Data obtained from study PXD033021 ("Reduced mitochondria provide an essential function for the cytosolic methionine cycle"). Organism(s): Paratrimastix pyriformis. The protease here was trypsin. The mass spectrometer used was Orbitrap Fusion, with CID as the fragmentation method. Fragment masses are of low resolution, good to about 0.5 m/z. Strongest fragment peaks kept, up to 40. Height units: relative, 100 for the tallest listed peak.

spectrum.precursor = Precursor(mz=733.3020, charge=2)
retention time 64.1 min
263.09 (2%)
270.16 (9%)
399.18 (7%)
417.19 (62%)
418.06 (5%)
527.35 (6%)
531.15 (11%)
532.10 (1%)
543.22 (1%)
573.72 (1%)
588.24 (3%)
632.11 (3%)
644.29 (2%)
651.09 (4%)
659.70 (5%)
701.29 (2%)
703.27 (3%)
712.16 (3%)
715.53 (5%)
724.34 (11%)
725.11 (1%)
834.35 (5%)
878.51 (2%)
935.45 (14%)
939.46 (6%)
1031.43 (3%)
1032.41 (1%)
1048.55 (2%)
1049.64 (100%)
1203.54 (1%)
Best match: (tmt)-NDEDMTNPGDE (confident)
PTMs: a TMT 6/10/11-plex tag on the N-terminus
Calculated mass: 1464.5878 Da
Error: +1.2 ppm
Source protein: T-complex protein 1 subunit gamma (PAPYR_254, A0ABQ8UV95)
Residues: 554-564
Measured neutral mass: 1464.589 Da
Identified fragments: {"263.09": "y2", "399.18": "y4-18", "417.19": "y4", "418.06": "y4 iso1", "531.15": "y5", "532.10": "y5 iso1", "588.24": "b3", "632.11": "y6", "703.27": "b4", "724.34": "p-18^2", "834.35": "b5", "935.45": "b6", "1031.43": "b7-18", "1049.64": "b7", "1203.54": "b9"}